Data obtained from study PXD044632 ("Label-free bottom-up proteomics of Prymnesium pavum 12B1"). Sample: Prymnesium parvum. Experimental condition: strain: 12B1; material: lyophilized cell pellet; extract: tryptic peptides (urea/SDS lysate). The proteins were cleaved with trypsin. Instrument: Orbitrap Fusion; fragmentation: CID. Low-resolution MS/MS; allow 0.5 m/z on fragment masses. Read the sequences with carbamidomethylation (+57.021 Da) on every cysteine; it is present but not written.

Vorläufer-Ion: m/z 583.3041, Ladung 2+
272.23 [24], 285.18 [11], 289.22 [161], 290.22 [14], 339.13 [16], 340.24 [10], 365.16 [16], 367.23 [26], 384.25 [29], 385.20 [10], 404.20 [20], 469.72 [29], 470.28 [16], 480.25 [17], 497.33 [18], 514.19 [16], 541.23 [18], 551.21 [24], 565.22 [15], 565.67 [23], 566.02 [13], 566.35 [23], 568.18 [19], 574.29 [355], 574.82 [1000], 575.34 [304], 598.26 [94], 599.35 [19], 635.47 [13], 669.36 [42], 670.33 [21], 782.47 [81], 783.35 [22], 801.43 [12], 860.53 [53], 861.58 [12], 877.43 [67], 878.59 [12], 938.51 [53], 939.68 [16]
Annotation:
- y2, 289.22
- y3, 404.20
- y5, 598.26
- y6, 669.36
- y7, 782.47
- y9, 938.51
- y9²⁺, 469.72
- b4, 384.25
- b5, 497.33
- b9, 877.43
- y2-NH3, 272.23
- b4-NH3, 367.23
- b6-NH3, 551.21
- b9-NH3, 860.53
- p-H2O²⁺, 574.29
- b4 M+1, 385.20
- y5 M+1, 599.35
- y6 M+1, 670.33
- y7 M+1, 783.35
- b9-NH3 M+1, 861.58
- b9 M+1, 878.59
- y9 M+1, 939.68
Top candidate: QVGVLAGHDNR, 0.99
Monoisotopic mass: 1164.6000 Da
Bond coverage: 6 of 10
Protein: Guanine nucleotide-binding protein subunit beta (AB1Y20_002127, A0AB34J882)
Order not fixed by the main ion series: Q1-V2, G3-V4, G7-H8, N10-R11